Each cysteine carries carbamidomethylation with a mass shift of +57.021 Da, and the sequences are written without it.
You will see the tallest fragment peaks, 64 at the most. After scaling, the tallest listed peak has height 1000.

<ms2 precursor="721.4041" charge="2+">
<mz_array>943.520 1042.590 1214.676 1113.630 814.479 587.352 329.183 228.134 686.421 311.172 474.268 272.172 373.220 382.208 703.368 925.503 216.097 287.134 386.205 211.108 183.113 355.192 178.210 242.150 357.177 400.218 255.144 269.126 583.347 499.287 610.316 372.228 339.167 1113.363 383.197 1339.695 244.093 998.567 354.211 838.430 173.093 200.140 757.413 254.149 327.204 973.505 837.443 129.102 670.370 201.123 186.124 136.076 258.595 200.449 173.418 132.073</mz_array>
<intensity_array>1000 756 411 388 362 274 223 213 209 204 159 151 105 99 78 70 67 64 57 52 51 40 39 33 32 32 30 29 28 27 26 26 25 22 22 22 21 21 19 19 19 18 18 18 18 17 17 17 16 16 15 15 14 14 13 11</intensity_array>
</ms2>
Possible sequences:
1) LNTAVEQVLTTPR [0.99]
Formula: C62H108N18O21 | Calculated monoisotopic mass: 1440.7936 Da | Precursor mass error: +0.0 ppm | Matched intensity: 90% | Bond coverage: 10 of 12 | From protein: Protein hu-li tai shao isoform X1 (LOC113496708, A0A7E5VTZ6) | Position in protein: 146-158 | Neutral mass: 1440.794 Da
Identified fragments:
* 173.093 = int. TA
* 200.140 = a2
* 211.108 = b2-NH3
* 216.097 = int. NT
* 228.134 = b2
* 255.144 = y2-NH3
* 269.126 = int. NTA-H2O
* 272.172 = y2
* 287.134 = int. NTA
* 311.172 = b3-H2O
* 329.183 = b3
* 339.167 = int. VEQ-H2O
* 357.177 = int. VEQ
* 372.228 = a4
* 373.220 = y3
* 382.208 = b4-H2O
* 383.197 = b4-NH3
* 386.205 = int. NTAV
* 400.218 = b4
* 474.268 = y4
* 499.287 = b5
* 587.352 = y5
* 610.316 = b6-H2O
* 686.421 = y6
* 814.479 = y7
* 837.443 = b8-H2O
* 838.430 = b8-NH3
* 925.503 = y8-H2O
* 943.520 = y8
* 1042.590 = y9
* 1113.630 = y10
* 1214.676 = y11

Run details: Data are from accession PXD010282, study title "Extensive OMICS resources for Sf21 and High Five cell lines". Organisms in this study: Spodoptera frugiperda and Trichoplusia ni. Cleaved with trypsin. Fragment m/z values are singly charged equivalents where a charge could be assigned, and as recorded otherwise.